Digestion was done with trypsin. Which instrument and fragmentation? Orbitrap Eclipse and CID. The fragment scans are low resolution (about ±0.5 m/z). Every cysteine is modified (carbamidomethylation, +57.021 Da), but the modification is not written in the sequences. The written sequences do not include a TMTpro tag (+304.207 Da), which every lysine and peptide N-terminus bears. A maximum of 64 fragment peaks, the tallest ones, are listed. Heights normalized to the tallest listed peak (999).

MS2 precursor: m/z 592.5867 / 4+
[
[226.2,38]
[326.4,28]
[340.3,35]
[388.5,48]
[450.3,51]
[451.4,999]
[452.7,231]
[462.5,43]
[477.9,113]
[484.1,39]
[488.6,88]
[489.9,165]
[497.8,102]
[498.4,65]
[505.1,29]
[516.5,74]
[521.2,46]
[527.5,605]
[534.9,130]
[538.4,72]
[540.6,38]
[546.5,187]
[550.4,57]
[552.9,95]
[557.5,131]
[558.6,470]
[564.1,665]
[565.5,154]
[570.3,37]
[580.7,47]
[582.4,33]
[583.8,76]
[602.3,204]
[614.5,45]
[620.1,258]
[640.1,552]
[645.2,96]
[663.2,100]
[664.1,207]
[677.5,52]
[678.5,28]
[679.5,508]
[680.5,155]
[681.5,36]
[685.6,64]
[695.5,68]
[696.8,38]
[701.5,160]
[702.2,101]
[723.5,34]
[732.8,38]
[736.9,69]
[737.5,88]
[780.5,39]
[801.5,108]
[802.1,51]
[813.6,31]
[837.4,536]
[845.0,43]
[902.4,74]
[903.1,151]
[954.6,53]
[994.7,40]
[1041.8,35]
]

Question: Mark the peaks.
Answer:
y1 +K: 451.4
y3 +ML: 695.5
b3 +GPG: 516.5
b4 +Y: 679.5
b8++: 552.9
b10++ +AL: 645.2
b11++ +L: 701.5
b13++ +AE: 801.5
b14++ +A: 837.4
y2-H2O: 546.5
y3-H2O: 677.5
b3-H2O: 498.4
b7++ or a3: 488.6
b4 13C: 680.5

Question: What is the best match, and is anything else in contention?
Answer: GPGYPQAEALLAEAMLK (confidence 0.99)

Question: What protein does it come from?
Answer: Endophilin-A1 (Sh3gl2, Q62420), residues 83 to 99.

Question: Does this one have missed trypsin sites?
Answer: No site was missed.

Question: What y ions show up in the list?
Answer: y1 and y3.